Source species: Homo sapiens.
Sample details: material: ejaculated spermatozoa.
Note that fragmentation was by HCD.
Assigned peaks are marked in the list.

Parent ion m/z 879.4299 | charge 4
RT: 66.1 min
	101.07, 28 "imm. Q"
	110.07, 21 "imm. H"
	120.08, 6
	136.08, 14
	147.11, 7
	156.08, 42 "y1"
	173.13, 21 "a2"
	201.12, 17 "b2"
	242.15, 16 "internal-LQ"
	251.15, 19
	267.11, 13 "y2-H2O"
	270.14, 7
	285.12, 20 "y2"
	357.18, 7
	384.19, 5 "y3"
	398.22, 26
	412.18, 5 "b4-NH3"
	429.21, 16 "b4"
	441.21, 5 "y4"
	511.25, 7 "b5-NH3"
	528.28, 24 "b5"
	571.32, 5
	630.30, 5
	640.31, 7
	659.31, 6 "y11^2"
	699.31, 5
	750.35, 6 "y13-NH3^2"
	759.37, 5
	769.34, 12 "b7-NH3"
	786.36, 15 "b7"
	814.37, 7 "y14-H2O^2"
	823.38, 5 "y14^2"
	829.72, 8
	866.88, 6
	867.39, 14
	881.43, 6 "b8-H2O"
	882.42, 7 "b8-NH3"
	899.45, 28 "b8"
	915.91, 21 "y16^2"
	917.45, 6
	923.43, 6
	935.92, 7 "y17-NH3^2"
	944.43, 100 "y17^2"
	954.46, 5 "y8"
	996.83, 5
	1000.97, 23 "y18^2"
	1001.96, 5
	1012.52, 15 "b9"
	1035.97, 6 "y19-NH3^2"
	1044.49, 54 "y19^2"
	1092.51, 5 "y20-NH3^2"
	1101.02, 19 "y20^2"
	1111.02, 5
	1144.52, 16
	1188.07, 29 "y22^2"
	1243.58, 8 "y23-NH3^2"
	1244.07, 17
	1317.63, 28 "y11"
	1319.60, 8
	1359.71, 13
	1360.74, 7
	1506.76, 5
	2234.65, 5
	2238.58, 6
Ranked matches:
1) LSNNVEELLQSSLSLGGQEQAPEHKQEQGVEH (near certain)
Modified residues: none | Elemental formula: C147H236N44O56 | Calculated monoisotopic mass: 3513.6972 Da | Precursor mass error: -1.9 ppm | Bond coverage: 19 of 31 | Protein: Acrosin-binding protein (ACRBP, Q8NEB7) | Species: Homo sapiens | Precursor neutral mass: 3513.690 Da | Residues whose order the peaks leave open: L1-S2, G17-Q18, E19-A21, P22-H24, K25-Q28